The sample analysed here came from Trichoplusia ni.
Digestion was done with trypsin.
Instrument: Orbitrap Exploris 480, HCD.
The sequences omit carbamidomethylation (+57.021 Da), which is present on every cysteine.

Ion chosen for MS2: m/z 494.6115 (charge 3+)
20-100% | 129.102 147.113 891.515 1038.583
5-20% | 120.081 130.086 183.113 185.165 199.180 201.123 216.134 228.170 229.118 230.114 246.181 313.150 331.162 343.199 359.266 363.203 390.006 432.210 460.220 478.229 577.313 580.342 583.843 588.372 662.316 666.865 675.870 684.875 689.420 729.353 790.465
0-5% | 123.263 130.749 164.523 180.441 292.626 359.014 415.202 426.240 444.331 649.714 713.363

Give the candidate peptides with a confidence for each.
IDSKFTTTTQIVK
Match confidence: 99%

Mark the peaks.
147.11 (y1 +K), 246.18 (y2 +V), 359.27 (y3 +I), 588.37 (y5 +TQ), 689.42 (y6 +T), 790.47 (y7 +T), 891.52 (y8 +T), 1038.58 (y9 +F), 583.84 (y10²⁺ +K), 684.88 (y12²⁺ +DS), 229.12 (b2 +ID), 129.10 (y1-H2O), 130.09 (y1-NH3), 228.17 (y2-H2O), 675.87 (y12-H2O²⁺), 426.24 (b4-H2O), 201.12 (a2), 216.13 (int(SK)), 230.11 (int(TQ)), 313.15 (int(DSK-H2O)), 331.16 (int(DSK)), 343.20 (int(TQI)), 363.20 (int(SKF)), 432.21 (int(TTTQ)), 478.23 (int(DSKF)), 120.08 (imm(F))

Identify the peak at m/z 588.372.
The identity of the m/z 588.372 peak is y5: the last 5 residues (TQIVK), charge 1+.